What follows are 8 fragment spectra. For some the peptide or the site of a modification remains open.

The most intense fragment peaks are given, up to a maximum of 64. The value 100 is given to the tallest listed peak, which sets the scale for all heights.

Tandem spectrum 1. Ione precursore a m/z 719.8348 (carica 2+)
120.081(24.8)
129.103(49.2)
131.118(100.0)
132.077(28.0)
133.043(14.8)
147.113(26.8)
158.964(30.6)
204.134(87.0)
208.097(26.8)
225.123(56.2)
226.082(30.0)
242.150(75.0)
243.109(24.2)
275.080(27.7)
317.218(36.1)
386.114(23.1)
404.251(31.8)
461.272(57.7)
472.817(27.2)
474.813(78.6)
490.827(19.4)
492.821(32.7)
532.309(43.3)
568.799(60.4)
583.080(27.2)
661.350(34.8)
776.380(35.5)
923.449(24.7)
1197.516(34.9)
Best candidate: IQNC[+57.0215]FN[+0.9840]EAGSLGK
Certainty: confident, 99%
Stretches of unproven order: I1-Q2, N3-C4
Labelled peaks:
F immonium 120.081
y(1)-H2O 129.103
C(cam) immonium 133.043
y(1) 147.113
y(2) 204.134
b(2)-NH3 225.123
b(2) 242.150
internal QN 243.109
internal NC[+57.0215] 275.080
y(3) 317.218
y(4) 404.251
y(5) 461.272
y(6) 532.309
y(7) 661.350
y(8) 776.380
y(9) 923.449
y(11) 1197.516

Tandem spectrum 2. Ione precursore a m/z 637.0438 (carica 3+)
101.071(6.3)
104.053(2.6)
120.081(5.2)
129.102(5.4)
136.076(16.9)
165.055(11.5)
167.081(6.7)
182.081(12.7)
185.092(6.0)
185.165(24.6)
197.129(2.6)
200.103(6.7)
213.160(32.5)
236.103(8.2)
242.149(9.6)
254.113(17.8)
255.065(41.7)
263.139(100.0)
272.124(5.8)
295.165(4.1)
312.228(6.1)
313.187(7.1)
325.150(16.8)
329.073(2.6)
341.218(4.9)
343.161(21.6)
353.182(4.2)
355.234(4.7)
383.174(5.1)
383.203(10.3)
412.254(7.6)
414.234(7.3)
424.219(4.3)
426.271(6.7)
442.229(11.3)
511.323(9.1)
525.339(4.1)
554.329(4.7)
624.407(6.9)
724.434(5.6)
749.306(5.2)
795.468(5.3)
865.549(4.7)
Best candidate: IVVAGALLQAAVVPSSAVPF
Certainty: probable, 85%
Cleavage: one end was not made by the enzyme | Stretches of unproven order: I1-V2, A4-A6, L8-Q9, A10-V18, P19-F20
Labelled peaks:
Q immonium 101.071
F immonium 120.081
a(2) 185.165
internal AGA 200.103
b(2) 213.160
internal GAL 242.149
internal PSS-H2O 254.113
y(2) 263.139
internal PSS 272.124
b(3) 312.228
internal LQA 313.187
internal AAVV 341.218
internal PSSA 343.161
internal LLQ 355.234
internal ALLQ 426.271
internal PSSAV 442.229
b(6) 511.323
b(7) 624.407
b(9) 865.549

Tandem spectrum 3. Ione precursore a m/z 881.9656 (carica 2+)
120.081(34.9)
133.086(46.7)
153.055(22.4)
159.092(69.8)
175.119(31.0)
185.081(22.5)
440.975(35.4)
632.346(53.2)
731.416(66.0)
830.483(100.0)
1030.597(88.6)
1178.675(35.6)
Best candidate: LNGDWFSIVVASNK[+57.0215]R
Certainty: unlikely, 35%
Labelled peaks:
F immonium 120.081
W immonium 159.092
y(1) 175.119
y(5) 632.346
y(6) 731.416
y(7) 830.483
y(9) 1030.597

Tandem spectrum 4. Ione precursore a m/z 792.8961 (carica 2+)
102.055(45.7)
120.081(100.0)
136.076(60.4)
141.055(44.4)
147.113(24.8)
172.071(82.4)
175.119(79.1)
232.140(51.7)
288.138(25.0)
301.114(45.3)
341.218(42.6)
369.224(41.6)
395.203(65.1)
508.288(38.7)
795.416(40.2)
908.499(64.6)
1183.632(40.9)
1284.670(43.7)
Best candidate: NGETFQLM[+57.0215]VLYGR
Certainty: likely, 75%
Labelled peaks:
E immonium 102.055
F immonium 120.081
Y immonium 136.076
b(2) 172.071
y(1) 175.119
y(2) 232.140
internal M[+57.0215]V 288.138
b(3) 301.114
y(3) 395.203
y(4) 508.288
y(6) 795.416
y(7) 908.499
y(9) 1183.632
y(10) 1284.670

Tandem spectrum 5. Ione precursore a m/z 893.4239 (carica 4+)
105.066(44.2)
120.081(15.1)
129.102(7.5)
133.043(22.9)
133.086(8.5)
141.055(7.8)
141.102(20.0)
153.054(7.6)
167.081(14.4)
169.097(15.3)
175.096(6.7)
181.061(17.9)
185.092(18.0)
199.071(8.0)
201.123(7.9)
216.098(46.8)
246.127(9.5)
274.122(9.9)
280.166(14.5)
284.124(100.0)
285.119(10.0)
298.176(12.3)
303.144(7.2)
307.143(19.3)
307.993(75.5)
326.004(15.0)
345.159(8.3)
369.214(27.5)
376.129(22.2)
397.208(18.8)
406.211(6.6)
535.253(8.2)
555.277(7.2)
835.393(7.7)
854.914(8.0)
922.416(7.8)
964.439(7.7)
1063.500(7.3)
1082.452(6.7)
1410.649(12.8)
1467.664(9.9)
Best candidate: SQC[+57.0215]LAEIEHDNIPADLPSIAADFVED[+57.0215]KEVC[+57.0215]K
Certainty: unlikely, 25%
Next best: SQC[+57.0215]LAEIEHDNIPADLPSIAADFVEDK[+57.0215]EVC[+57.0215]K (unlikely, 10%)
Labelled peaks (best match):
F immonium 120.081
y(1)-H2O 129.102
C(cam) immonium 133.043
b(2)-NH3 199.071
b(2) 216.098
internal LPS-H2O 280.166
internal PAD 284.124
internal LPS 298.176
y(2) 307.143
internal C[+57.0215]LA 345.159
internal PSIA 369.214
b(3) 376.129
internal IPAD 397.208
y(3) 406.211
y(4) 535.253
internal PSIAAD 555.277
y(6) 835.393
y(7) 964.439
y(8) 1063.500
b(12) 1410.649
y(12) 1467.664

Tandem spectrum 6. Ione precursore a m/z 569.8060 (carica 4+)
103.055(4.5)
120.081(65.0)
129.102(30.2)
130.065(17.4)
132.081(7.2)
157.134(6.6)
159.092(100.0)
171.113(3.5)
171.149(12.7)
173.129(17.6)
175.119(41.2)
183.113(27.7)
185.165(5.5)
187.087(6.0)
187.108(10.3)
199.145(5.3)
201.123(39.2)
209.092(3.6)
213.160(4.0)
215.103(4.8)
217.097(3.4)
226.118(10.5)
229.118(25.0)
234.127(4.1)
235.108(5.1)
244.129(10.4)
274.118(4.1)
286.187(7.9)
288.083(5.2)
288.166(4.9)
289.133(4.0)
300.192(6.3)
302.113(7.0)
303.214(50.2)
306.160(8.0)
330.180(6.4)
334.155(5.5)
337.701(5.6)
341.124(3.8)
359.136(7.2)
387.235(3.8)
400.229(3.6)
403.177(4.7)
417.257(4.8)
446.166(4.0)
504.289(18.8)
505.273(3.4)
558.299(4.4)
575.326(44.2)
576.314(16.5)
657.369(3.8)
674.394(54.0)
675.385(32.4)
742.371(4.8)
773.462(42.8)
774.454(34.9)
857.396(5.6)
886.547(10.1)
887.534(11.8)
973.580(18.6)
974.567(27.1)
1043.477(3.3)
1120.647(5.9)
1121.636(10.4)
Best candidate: none found

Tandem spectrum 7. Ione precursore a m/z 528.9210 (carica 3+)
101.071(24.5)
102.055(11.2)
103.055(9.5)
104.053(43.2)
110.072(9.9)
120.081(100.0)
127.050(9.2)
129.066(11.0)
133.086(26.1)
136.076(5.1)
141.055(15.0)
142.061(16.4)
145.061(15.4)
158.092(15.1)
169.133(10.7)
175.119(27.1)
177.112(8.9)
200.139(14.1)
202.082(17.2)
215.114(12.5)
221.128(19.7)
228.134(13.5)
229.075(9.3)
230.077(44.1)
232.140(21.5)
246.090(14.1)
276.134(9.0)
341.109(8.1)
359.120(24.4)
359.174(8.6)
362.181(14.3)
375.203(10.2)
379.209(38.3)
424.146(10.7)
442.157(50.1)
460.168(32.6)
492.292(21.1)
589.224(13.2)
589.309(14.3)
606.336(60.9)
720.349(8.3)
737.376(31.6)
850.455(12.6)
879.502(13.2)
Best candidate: [+57.0215]-DGETFQLMNLFGR
Certainty: likely, 75%
Labelled peaks:
Q immonium 101.071
E immonium 102.055
M immonium 104.053
F immonium 120.081
a(1) 145.061
y(1)-NH3 158.092
y(1) 175.119
internal NL-CO 200.139
a(2) 202.082
y(2)-NH3 215.114
internal NL 228.134
b(2) 230.077
y(2) 232.140
internal MN 246.090
internal FQ 276.134
b(3)-H2O 341.109
b(3) 359.120
internal LMN 359.174
y(3)-NH3 362.181
internal NLF 375.203
y(3) 379.209
b(4)-H2O 442.157
b(4) 460.168
y(4) 492.292
b(5)-H2O 589.224
y(5)-NH3 589.309
y(5) 606.336
y(6)-NH3 720.349
y(6) 737.376
y(7) 850.455

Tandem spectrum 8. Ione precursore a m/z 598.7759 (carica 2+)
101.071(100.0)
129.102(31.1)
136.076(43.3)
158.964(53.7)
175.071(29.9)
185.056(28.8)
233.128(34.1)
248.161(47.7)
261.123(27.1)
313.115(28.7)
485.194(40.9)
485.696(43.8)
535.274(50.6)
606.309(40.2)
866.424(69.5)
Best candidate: DSQPYATGETK
Certainty: probable, 90%
Stretches of unproven order: D1-Q3, P4-Y5, T7-E9, T10-K11
Labelled peaks:
Q immonium 101.071
y(1)-H2O 129.102
Y immonium 136.076
a(2) 175.071
b(2)-H2O 185.056
internal PY-CO 233.128
y(2) 248.161
internal PY 261.123
b(3)-H2O 313.115
y(5) 535.274
y(6) 606.309
y(8) 866.424

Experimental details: This one is from Rattus norvegicus. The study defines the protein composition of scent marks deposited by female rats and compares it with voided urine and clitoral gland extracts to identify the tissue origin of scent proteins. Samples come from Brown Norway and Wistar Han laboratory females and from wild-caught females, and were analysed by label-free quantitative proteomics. The peptides come from proteins digested with trypsin.